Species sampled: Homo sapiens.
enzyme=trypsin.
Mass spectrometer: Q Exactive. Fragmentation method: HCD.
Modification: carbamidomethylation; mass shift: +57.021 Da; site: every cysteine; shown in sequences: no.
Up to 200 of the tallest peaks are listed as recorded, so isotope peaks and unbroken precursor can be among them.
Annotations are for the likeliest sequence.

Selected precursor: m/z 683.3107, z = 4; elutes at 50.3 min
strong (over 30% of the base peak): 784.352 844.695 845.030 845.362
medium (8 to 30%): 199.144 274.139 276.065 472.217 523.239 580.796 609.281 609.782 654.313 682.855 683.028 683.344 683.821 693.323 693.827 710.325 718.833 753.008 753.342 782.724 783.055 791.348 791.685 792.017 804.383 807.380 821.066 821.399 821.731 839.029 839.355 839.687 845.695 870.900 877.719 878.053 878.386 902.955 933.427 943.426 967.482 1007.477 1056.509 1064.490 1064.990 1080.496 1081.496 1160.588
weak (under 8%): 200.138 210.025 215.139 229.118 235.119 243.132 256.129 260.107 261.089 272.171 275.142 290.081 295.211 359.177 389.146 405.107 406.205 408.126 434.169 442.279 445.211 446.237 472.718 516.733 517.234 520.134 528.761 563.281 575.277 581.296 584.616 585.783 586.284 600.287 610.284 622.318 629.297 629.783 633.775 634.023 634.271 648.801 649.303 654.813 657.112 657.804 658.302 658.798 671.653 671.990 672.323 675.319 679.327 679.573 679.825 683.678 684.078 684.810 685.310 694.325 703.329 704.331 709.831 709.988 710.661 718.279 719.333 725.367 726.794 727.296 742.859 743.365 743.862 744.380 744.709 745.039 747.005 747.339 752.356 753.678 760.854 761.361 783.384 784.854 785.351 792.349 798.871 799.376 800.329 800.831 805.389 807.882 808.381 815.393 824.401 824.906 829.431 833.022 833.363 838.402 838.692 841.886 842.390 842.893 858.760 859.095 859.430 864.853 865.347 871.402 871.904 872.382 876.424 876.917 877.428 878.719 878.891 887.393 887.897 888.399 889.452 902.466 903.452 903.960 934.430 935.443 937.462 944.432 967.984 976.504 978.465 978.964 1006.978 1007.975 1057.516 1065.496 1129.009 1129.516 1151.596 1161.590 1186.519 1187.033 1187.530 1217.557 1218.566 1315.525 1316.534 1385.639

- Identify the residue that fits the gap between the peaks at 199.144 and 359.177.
  For a gap of 160.033, the match is cysteine (C) with carbamidomethylation, with residue mass 160.031.

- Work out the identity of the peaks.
  - y4, 446.237
- y5, 575.277
- y6, 703.329
- y7, 804.383
- y8, 933.427
- y9, 1080.496
- y10, 1217.557
- y10++, 609.281
- y13++, 760.854
- y15++, 870.900
- y17++, 978.465
- y18++, 1006.978
- y18+++, 671.653
- y19++, 1064.490
- y19+++, 709.988
- y20++, 1129.009
- y20+++, 753.008
- y21++, 1186.519
- y21+++, 791.348
- y22+++, 844.695
- y22++++, 633.775
- y23+++, 877.719
- b2, 199.144
- b3, 359.177
- b6, 718.279
- b12++, 634.271
- y13-NH3++, 752.356
- internal CDE, 405.107
- internal KGYG, 406.205
- internal CDEN[Deamidated], 520.134
- y10++ iso1, 609.782
- y10++ iso2, 610.284
- y22++++ iso1, 634.023
- y18+++ iso1, 671.990
- y18+++ iso2, 672.323
- y6 iso1, 704.331
- y19+++ iso1, 710.325
- y19+++ iso2, 710.661
- y20+++ iso1, 753.342
- y20+++ iso2, 753.678
- y13++ iso1, 761.361
- y21+++ iso1, 791.685
- y21+++ iso2, 792.017
- y21+++ iso3, 792.349
- y7 iso1, 805.389
- y22+++ iso1, 845.030
- y22+++ iso2, 845.362
- y22+++ iso3, 845.695
- y15++ iso1, 871.402
- y15++ iso2, 871.904
- y23+++ iso1, 878.053
- y23+++ iso2, 878.386
- y23+++ iso3, 878.719
- y8 iso1, 934.430
- y17++ iso1, 978.964
- y18++ iso1, 1007.477
- y18++ iso2, 1007.975
- y19++ iso1, 1064.990
- y19++ iso2, 1065.496
- y9 iso1, 1081.496
- y20++ iso1, 1129.516
- y10 iso1, 1218.566

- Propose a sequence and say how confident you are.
  VVCDEN[Deamidated]GSKGYGFVHFETQEAAER
Estimated confidence: firm
Other contenders: n/a